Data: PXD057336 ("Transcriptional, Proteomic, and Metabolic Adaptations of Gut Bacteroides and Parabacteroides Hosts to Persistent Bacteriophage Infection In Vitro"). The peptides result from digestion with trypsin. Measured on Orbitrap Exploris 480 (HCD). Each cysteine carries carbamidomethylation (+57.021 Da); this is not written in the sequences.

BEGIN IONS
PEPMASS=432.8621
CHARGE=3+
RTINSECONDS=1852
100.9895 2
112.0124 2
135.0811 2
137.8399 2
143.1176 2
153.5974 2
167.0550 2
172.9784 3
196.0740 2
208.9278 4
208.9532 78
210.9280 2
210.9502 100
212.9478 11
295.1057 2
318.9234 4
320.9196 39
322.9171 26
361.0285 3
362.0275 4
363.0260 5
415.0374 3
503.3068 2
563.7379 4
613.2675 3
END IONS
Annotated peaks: nothing assigned
Best candidate: unidentified
Precursor neutral mass: 1295.564 Da